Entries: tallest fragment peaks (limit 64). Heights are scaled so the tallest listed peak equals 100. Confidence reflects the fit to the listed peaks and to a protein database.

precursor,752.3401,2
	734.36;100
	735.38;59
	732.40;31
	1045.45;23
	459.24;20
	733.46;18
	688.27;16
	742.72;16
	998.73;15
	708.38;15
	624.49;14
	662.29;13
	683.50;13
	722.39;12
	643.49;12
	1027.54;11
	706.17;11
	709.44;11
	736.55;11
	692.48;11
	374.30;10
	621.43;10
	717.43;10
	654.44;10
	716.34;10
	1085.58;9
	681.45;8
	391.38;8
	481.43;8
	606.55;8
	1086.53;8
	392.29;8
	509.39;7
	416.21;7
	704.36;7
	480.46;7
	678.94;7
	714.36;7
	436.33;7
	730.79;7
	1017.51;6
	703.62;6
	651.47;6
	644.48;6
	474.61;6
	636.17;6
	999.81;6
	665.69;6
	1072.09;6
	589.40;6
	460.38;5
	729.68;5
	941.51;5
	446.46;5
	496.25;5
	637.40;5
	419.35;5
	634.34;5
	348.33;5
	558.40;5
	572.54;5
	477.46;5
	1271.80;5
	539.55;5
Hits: {"FAEASGEESHPQSK": 0.99}
Mods: none; Elemental formula: C63H94N18O25; Calculated monoisotopic mass: 1502.6638 Da; Explained intensity: 23%; Cleavages seen: 9 of 13; Protein match: Chaperone protein DnaJ (dnaJ, Q1DEA7); Position in protein: 351-364; Residues the ladder does not order: S9-H10, P11-K14
Interpreted peaks: b3 348.33, a4 391.38, b4 419.35, y4 459.24, y4 isotope 460.38, y12++ 643.49, y13++ 678.94, y6 683.50, b7 692.48, y8 941.51, y9 998.73, y9 isotope 999.81, a10 1017.51, b10-H2O 1027.54, b10 1045.45, y10 1085.58, y10 isotope 1086.53

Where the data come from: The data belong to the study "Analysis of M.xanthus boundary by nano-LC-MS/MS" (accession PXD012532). In terms of species, the sample is from Myxococcus xanthus DK 1622. Sample conditions: strain: DK1622; material: colony cells from interaction zone; medium: CTT agar (1.5%); pairing: wild type with wild type (non-boundary); genotype: wild type. Enzyme used for proteolysis: trypsin. Which instrument and fragmentation? LTQ Orbitrap Velos and CID. Fragment tolerance: 0.5 m/z.